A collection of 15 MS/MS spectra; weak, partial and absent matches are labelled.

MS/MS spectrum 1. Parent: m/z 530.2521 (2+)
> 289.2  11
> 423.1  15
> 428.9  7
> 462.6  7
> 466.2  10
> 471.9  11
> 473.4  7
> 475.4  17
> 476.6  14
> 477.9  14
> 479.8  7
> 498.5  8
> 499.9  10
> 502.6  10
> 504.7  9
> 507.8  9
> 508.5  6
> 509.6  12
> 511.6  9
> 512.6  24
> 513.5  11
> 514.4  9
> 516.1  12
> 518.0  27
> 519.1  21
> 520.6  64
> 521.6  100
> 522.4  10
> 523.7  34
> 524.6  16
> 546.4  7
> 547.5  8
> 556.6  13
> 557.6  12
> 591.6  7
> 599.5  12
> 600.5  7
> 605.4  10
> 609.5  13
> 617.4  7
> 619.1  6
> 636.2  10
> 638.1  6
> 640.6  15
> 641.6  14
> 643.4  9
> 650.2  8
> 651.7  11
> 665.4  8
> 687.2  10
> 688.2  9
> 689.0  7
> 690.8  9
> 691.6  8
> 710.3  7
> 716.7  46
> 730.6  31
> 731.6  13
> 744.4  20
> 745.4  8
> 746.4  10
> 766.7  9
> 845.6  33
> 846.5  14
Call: LTDPAEEER
Confidence: about even
Lower-ranked matches: none
Fragment annotation: 730.6 -> y6 | 845.6 -> y7 | 521.6 -> p-H2O++ | 731.6 -> y6 iso1 | 846.5 -> y7 iso1

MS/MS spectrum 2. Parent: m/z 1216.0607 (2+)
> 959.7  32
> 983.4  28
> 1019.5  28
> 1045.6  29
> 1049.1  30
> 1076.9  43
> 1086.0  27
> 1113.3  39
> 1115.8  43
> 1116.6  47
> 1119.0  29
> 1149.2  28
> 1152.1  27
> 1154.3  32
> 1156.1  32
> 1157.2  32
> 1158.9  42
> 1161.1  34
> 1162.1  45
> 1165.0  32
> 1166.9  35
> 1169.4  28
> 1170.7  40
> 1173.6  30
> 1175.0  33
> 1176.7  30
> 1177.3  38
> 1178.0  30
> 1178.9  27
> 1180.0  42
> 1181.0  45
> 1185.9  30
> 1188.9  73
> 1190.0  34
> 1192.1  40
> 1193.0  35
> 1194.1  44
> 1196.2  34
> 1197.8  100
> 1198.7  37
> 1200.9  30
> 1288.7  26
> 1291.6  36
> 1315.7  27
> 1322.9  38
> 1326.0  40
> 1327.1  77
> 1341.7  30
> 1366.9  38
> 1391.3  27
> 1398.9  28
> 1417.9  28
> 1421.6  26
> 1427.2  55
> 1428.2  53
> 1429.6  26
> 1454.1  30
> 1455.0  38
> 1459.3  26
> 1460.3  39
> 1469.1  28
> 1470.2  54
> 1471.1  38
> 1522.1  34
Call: none found

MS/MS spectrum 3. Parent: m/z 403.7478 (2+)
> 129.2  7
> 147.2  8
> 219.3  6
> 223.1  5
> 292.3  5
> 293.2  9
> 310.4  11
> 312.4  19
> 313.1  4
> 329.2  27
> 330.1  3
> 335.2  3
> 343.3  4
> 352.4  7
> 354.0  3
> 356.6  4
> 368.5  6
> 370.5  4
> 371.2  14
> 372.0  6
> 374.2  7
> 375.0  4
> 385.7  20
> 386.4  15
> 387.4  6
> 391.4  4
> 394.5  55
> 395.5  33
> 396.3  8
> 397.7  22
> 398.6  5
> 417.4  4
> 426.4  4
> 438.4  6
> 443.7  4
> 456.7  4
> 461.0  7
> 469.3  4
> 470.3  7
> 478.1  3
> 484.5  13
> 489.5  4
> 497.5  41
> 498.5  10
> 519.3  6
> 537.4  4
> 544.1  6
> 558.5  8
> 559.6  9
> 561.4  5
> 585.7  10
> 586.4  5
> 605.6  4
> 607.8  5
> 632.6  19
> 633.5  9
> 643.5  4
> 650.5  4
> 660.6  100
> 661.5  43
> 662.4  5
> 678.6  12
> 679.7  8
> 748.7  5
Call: RLVGAYK
Confidence: highly likely
Lower-ranked matches: none
Mods: none
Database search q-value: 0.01
Fragment annotation: 147.2 -> y1 | 310.4 -> y2 | 438.4 -> y4 | 537.4 -> y5 | 650.5 -> y6 | 426.4 -> b4 | 497.5 -> b5 | 660.6 -> b6 | 292.3 -> y2-H2O | 293.2 -> y2-NH3 | 352.4 -> b3-NH3 | 643.5 -> b6-NH3 | 632.6 -> a6 or y6-H2O | 394.5 -> p-H2O++ | 498.5 -> b5 iso1 | 661.5 -> b6 iso1

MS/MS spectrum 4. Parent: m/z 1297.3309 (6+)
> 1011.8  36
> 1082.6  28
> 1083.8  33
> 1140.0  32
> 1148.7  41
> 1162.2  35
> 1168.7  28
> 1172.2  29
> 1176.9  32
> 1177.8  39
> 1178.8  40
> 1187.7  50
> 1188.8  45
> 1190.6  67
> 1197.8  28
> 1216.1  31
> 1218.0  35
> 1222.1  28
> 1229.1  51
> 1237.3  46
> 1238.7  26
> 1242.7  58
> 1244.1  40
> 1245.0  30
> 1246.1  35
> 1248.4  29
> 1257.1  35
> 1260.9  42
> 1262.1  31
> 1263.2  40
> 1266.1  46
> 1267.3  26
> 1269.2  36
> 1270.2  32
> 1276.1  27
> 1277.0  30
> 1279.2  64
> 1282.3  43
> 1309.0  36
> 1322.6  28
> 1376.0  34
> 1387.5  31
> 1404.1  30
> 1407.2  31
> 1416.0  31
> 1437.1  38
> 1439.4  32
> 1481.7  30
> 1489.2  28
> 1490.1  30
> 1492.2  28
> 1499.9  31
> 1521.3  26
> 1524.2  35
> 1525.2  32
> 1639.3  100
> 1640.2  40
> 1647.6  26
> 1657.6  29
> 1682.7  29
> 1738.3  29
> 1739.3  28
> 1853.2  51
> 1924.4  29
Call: no peptide assigned

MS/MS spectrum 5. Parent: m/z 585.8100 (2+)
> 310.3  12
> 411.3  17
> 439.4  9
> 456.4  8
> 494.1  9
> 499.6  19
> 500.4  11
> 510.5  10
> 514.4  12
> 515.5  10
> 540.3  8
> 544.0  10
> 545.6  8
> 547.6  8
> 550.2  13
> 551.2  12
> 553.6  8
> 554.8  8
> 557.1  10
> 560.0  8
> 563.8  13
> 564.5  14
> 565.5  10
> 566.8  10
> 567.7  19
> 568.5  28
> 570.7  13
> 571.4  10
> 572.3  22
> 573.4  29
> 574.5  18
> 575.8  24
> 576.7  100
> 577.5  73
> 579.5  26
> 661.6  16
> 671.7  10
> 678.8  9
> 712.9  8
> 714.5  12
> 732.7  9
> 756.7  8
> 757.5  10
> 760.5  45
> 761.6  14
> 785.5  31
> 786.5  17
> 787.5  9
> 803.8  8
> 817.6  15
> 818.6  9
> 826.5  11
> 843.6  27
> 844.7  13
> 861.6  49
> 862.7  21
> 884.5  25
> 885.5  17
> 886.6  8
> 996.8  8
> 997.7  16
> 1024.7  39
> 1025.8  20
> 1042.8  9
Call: REEVFVTYK
Confidence: more likely than not
Lower-ranked matches: none
Fragment annotation: 310.3 -> y2 | 411.3 -> y3 | 510.5 -> y4 | 756.7 -> y6 | 514.4 -> b4 | 661.6 -> b5 | 760.5 -> b6 | 861.6 -> b7 | 1024.7 -> b8 | 843.6 -> b7-H2O | 576.7 -> p-H2O++ | 761.6 -> b6 iso1 | 844.7 -> b7-H2O iso1 | 862.7 -> b7 iso1 | 1025.8 -> b8 iso1

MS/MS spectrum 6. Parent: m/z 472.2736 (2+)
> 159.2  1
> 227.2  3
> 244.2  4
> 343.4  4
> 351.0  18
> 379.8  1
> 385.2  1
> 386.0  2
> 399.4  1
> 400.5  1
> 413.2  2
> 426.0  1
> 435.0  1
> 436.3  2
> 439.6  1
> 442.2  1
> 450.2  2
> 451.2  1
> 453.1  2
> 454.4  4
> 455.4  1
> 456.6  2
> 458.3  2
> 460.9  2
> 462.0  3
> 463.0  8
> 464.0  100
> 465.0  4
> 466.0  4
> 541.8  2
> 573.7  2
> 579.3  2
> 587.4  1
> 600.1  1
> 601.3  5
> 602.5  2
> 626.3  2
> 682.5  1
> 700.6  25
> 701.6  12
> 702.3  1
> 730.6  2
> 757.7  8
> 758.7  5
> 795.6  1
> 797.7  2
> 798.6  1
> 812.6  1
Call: WGPFLPVK
Confidence: more likely than not
Lower-ranked matches: none
Fragment annotation: 343.4 -> y3 | 700.6 -> y6 | 351.0 -> y6++ | 757.7 -> y7 | 244.2 -> b2 | 601.3 -> b5 | 797.7 -> b7 | 227.2 -> b2-NH3 | 701.6 -> y6 iso1 | 758.7 -> y7 iso1 | 798.6 -> b7 iso1

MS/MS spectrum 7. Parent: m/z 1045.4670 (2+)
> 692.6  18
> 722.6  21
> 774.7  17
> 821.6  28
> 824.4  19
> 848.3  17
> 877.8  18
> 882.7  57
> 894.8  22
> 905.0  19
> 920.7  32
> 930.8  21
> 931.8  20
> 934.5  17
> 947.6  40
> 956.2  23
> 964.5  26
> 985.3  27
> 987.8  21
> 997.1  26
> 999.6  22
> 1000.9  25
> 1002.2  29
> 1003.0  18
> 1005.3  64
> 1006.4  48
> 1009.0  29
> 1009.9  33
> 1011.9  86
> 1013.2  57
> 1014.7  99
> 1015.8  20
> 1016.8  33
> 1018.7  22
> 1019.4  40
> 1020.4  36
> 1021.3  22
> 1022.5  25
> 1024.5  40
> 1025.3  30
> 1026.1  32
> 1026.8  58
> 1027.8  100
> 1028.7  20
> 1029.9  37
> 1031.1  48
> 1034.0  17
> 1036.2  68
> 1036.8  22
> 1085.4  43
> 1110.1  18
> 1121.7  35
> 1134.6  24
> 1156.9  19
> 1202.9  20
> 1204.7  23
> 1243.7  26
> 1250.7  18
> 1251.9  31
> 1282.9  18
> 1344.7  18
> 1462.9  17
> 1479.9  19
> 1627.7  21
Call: unassigned

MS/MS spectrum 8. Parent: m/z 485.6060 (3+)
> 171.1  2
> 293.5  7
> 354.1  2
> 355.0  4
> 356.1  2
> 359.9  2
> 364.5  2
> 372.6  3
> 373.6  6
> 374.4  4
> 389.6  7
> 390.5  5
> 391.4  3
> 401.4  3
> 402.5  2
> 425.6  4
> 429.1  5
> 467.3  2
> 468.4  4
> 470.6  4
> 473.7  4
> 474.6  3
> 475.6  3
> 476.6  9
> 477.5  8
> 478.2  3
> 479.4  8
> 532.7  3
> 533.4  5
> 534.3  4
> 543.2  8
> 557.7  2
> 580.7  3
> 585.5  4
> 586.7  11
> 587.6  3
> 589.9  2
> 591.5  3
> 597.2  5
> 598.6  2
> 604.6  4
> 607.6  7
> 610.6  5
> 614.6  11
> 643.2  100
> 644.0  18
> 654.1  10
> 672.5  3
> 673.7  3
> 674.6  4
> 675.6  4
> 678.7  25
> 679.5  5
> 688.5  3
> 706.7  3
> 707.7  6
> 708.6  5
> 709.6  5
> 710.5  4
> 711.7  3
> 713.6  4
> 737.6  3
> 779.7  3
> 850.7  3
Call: VAAEGLLGLAHFEK
Confidence: less likely
Lower-ranked matches: none
Fragment annotation: 643.2 -> y12++ | 678.7 -> y13++ | 171.1 -> b2 | 543.2 -> y10++ or y4-NH3

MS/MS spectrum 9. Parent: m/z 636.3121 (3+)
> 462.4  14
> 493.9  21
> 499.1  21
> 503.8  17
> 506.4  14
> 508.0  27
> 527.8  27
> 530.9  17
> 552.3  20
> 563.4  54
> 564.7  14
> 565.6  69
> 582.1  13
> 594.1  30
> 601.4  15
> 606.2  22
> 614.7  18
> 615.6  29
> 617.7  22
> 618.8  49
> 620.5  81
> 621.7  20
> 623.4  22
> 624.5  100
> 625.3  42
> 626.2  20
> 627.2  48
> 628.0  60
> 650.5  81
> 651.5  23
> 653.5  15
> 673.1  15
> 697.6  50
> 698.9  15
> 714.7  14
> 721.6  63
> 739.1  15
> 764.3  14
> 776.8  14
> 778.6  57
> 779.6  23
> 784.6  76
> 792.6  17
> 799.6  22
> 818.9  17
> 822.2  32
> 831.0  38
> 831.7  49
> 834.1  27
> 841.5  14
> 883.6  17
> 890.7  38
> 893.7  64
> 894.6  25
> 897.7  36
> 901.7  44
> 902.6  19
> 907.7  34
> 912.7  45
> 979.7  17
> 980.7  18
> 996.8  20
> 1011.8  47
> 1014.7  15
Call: FVSGHELMLDGASTVTDK
Confidence: almost certain
Lower-ranked matches: none
Mods: none
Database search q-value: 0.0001
Fragment annotation: 462.4 -> y4 | 563.4 -> y5 | 650.5 -> y6 | 721.6 -> y7 | 778.6 -> y8 | 893.7 -> y9 | 831.0 -> y16++ | 901.7 -> b8 | 1014.7 -> b9 | 508.0 -> b9++ | 565.6 -> b10++ | 594.1 -> b11++ | 673.1 -> b13++ | 883.6 -> b8-H2O | 499.1 -> b9-H2O++ | 651.5 -> y6 iso1 | 779.6 -> y8 iso1 | 894.6 -> y9 iso1 | 902.6 -> b8 iso1

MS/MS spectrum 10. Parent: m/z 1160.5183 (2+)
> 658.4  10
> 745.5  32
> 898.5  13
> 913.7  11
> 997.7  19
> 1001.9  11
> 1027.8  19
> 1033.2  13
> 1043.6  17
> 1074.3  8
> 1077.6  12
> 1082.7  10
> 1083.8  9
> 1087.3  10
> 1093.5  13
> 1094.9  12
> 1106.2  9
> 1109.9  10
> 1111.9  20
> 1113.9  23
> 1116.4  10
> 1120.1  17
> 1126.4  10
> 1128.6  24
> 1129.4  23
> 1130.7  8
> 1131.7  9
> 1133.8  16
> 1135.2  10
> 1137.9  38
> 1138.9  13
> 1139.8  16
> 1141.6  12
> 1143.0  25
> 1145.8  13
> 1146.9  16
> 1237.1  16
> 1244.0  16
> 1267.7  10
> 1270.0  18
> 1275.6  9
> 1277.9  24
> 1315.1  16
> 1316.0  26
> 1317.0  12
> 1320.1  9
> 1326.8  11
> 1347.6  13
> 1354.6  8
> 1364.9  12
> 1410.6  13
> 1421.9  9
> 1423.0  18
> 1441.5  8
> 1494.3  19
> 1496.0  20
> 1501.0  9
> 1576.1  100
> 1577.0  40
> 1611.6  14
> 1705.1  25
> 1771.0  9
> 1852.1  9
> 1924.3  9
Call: GVVAAAM[+15.9949]EPGGSSYESM[+15.9949]NEFVR
Confidence: almost certain
Lower-ranked matches: none
Mods: oxidation on M7 and oxidation on M17
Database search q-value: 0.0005
Fragment annotation: 898.5 -> y7 | 1027.8 -> y8 | 1277.9 -> y10 | 1364.9 -> y11 | 1421.9 -> y12 | 1576.1 -> y14 | 1705.1 -> y15 | 1852.1 -> y16 | 997.7 -> y18++ | 1033.2 -> y19++ | 1082.7 -> y20++ | 745.5 -> b8 | 1130.7 -> b13 | 1423.0 -> b15 | 1771.0 -> b18 | 1577.0 -> y14 iso1

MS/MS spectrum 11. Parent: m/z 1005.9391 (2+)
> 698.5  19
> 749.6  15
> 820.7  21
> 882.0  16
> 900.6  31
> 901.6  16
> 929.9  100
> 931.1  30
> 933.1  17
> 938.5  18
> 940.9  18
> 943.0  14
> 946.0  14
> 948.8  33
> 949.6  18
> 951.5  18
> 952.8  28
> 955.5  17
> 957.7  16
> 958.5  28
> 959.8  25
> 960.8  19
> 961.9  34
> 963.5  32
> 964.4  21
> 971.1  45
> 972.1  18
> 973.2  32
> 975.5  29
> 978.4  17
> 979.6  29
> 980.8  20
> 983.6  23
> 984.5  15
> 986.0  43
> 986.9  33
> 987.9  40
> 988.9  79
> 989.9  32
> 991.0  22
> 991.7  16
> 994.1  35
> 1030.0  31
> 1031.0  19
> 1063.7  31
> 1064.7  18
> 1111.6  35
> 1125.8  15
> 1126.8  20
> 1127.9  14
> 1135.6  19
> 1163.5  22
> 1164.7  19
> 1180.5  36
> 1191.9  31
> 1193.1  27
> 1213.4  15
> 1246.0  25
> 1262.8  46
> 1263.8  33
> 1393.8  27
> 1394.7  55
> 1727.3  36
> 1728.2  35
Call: FHADFMAQYSDYSVSSR
Confidence: highly likely
Lower-ranked matches: none
Mods: none
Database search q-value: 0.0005
Fragment annotation: 698.5 -> y6 | 900.6 -> y8 | 1063.7 -> y9 | 1191.9 -> y10 | 1262.8 -> y11 | 1393.8 -> y12 | 749.6 -> b6 | 820.7 -> b7 | 948.8 -> b8 | 1111.6 -> b9 | 901.6 -> y8 iso1 | 949.6 -> b8 iso1 | 1064.7 -> y9 iso1 | 1263.8 -> y11 iso1

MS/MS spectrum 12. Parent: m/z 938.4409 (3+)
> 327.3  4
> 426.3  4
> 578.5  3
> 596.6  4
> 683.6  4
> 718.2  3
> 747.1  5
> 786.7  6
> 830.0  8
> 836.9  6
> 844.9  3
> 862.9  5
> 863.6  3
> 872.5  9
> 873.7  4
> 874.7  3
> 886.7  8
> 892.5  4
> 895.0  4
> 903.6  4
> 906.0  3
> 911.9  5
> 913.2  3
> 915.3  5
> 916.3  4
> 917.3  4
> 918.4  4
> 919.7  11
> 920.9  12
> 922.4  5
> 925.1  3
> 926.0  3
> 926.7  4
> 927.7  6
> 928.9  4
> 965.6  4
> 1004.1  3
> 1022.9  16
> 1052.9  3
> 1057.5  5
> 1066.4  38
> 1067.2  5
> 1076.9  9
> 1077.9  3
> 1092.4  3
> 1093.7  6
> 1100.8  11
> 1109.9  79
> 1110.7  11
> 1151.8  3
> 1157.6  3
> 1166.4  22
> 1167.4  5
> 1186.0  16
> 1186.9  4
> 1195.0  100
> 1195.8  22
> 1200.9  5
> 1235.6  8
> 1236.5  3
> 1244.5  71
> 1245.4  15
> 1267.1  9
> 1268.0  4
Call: GVAVVGISSNSVATHPEDGPQMM[+15.9949]AEDAK
Confidence: about even
Lower-ranked matches: GVAVVGISSNSVATHPEDGPQM[+15.9949]MAEDAK [less likely]
Same sequence; the site is what is uncertain.
Fragment annotation (first sequence): 836.9 -> y15++ | 872.5 -> y16++ | 965.6 -> y18++ | 1022.9 -> y19++ | 1066.4 -> y20++ | 1109.9 -> y21++ | 1166.4 -> y22++ | 1195.0 -> y23++ | 1244.5 -> y24++ | 919.7 -> y27+++ | 327.3 -> b4 | 426.3 -> b5 | 683.6 -> b8 | 1100.8 -> y21-H2O++ or y21-NH3++

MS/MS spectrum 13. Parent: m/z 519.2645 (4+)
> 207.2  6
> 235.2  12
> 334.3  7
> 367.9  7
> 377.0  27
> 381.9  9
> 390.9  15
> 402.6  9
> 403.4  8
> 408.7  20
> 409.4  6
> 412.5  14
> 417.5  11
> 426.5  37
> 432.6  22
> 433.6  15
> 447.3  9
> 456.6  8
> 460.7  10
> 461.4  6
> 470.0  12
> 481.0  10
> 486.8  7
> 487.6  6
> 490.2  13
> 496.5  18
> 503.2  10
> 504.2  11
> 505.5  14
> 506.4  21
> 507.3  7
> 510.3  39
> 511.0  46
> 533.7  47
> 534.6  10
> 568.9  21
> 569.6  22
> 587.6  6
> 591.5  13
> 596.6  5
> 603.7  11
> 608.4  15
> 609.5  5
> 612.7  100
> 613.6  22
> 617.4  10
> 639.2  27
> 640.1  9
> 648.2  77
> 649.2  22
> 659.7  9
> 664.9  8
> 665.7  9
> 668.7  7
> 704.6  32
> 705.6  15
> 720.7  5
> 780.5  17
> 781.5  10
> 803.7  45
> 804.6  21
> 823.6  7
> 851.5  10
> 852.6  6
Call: AYHGSTYASASLSGLPNLHK
Confidence: almost certain
Lower-ranked matches: none
Mods: none
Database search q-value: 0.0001
Fragment annotation: 608.4 -> y5 | 533.7 -> y10++ | 568.9 -> y11++ | 612.7 -> y12++ | 648.2 -> y13++ | 486.8 -> y14+++ | 823.6 -> y16++ | 235.2 -> b2 | 617.4 -> b6 | 780.5 -> b7 | 390.9 -> b7++ | 851.5 -> b8 | 426.5 -> b8++ | 470.0 -> b9++ | 505.5 -> b10++ | 496.5 -> b10-H2O++ | 207.2 -> a2 | 609.5 -> y5 iso1 | 781.5 -> b7 iso1 | 852.6 -> b8 iso1

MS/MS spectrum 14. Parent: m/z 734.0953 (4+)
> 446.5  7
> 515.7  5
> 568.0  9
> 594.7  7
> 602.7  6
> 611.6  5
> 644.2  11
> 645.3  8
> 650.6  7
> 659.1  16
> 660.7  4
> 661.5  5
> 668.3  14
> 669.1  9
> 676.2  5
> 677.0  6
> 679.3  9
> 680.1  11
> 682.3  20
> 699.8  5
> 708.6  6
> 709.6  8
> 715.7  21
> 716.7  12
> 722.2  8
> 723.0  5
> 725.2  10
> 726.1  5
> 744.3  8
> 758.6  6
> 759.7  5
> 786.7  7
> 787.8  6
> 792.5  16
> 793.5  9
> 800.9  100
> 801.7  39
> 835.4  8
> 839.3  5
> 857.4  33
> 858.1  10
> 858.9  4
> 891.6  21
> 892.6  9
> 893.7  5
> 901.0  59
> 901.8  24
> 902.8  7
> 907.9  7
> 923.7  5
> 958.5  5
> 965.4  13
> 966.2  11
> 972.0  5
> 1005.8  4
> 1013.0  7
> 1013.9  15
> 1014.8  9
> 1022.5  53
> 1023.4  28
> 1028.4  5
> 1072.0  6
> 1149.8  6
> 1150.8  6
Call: GHSYSEMVNESIIEAVDSLNPFMHAR
Confidence: almost certain
Lower-ranked matches: none
Mods: none
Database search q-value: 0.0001
Fragment annotation: 679.3 -> y12++ | 800.9 -> y14++ | 857.4 -> y15++ | 901.0 -> y16++ | 965.4 -> y17++ | 568.0 -> b10++ | 668.3 -> b12++ | 891.6 -> y16-H2O++ or b8

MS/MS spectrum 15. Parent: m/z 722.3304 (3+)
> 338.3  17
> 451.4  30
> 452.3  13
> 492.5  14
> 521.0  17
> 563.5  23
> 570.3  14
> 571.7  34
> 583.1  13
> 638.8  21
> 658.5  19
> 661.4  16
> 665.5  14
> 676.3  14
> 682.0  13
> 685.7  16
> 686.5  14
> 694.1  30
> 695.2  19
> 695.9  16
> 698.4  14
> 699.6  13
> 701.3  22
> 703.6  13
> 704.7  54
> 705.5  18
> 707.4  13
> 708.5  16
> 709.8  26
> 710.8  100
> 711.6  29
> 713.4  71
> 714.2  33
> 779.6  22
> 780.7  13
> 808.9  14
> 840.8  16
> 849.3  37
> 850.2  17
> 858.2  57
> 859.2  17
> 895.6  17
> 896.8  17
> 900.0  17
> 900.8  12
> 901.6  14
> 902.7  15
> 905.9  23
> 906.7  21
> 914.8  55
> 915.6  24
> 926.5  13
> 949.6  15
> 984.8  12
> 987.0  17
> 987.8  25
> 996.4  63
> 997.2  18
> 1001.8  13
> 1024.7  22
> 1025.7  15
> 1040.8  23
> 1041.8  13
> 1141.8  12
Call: HWQSLNEETGGM[+15.9949]NDVLYR
Confidence: almost certain
Lower-ranked matches: none
Mods: oxidation on M12
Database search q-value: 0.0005
Fragment annotation: 338.3 -> y2 | 451.4 -> y3 | 665.5 -> y5 | 779.6 -> y6 | 926.5 -> y7 | 1040.8 -> y9 | 521.0 -> y9++ | 1141.8 -> y10 | 571.7 -> y10++ | 895.6 -> b7 | 1024.7 -> b8 | 563.5 -> b9++ | 694.1 -> b12++ | 858.2 -> b15++ | 914.8 -> b16++ | 996.4 -> b17++ | 780.7 -> y6 iso1 | 1025.7 -> b8 iso1 | 1041.8 -> y9 iso1

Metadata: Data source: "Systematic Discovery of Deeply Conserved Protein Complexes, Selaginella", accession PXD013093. The biological source of the sample is Selaginella moellendorffii. The enzyme used for digestion was trypsin. For these measurements the instrument was Orbitrap Fusion Lumos. MS2 resolution: low (0.5 m/z tolerance).